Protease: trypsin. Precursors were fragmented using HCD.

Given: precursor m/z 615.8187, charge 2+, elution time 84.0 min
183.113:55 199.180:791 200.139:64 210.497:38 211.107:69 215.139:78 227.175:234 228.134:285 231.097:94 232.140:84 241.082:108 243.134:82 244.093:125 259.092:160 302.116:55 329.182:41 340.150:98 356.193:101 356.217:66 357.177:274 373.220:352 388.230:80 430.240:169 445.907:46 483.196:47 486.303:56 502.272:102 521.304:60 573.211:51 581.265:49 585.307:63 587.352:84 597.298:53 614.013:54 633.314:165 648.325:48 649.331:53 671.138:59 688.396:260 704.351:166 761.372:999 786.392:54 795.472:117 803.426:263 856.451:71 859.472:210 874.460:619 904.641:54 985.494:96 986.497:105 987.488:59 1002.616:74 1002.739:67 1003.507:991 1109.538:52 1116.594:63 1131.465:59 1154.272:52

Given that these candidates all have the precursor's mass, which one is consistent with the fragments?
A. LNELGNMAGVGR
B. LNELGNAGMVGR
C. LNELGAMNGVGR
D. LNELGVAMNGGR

C, that is, LNELGAMNGVGR. Totals of matched b and y ions: 8 for A, 7 for B, 10 for C and 7 for D.

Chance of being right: 0.99
Marked peaks: 200.139 (a2), 211.107 (b2-NH3), 215.139 (internal-EL-CO), 228.134 (b2), 232.140 (y2), 243.134 (internal-EL), 244.093 (internal-NE), 329.182 (a3), 340.150 (b3-NH3), 357.177 (b3), 388.230 (y4), 502.272 (y5), 633.314 (y6), 704.351 (y7), 761.372 (y8), 874.460 (y9), 985.494 (y10-H2O), 986.497 (y10-H2O 13C), 1003.507 (y10)
Probable co-eluting peptide: LIEANTTIPTR (2+, m/z 614.85): 227.175 (b2), 356.217 (b3), 373.220 (y3), 486.303 (y4), 587.352 (y5), 688.396 (y6)